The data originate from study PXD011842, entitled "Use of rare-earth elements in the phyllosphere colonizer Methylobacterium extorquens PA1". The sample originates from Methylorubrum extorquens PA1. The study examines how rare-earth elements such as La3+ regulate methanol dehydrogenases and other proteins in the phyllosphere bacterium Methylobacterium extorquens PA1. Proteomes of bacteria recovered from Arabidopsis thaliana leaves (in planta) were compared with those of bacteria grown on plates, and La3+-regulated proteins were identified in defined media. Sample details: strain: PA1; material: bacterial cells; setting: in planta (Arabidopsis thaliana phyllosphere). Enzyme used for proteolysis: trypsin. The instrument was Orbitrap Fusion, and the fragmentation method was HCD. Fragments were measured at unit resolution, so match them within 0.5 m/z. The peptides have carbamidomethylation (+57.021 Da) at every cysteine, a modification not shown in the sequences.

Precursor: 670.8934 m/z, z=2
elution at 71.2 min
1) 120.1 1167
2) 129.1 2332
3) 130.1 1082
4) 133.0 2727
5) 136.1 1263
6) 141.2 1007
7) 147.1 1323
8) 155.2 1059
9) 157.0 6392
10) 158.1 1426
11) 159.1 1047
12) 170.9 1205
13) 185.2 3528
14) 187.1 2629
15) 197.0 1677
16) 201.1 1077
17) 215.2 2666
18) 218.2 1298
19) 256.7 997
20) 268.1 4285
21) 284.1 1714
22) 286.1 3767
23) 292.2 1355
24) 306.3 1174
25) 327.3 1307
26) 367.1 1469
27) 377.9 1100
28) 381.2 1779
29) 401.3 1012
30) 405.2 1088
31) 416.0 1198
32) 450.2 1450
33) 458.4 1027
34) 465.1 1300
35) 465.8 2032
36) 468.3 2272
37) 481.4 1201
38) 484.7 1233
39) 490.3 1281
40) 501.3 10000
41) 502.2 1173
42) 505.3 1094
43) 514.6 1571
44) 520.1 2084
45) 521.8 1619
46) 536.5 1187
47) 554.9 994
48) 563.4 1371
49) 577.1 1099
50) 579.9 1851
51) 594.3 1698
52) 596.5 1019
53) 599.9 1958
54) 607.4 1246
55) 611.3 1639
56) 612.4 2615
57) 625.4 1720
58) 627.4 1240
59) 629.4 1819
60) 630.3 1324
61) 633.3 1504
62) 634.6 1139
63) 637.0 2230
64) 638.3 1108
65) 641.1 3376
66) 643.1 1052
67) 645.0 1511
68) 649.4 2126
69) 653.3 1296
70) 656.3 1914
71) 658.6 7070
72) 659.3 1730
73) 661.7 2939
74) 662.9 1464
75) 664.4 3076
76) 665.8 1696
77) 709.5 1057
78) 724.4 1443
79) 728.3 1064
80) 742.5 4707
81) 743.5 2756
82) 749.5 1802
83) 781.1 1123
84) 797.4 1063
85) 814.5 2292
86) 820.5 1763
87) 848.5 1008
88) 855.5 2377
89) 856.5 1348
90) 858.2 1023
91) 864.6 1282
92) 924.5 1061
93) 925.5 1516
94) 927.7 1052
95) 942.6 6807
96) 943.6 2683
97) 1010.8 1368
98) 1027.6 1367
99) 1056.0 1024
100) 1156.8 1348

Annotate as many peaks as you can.
147.1	y1
218.2	y2
501.3	y5
629.4	y6
742.5	y7
855.5	y8
942.6	y9
1156.8	y11
185.2	b2
286.1	b3
129.1	y1-H2O
201.1	y2-NH3
724.4	y7-H2O
925.5	y9-NH3
268.1	b3-H2O
381.2	b4-H2O
468.3	b5-H2O
157.0	a2
458.4	a5
502.2	y5 isotope
743.5	y7 isotope
856.5	y8 isotope
943.6	y9 isotope

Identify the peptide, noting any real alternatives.
AITLSLLQPDAAK
Est. probability: 99%

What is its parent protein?
Lipolytic protein g-d-s-l family (BK022_18645, A0A1S1P6G7), residues 266 to 278; the same sequence is also encoded elsewhere (other genes: 2).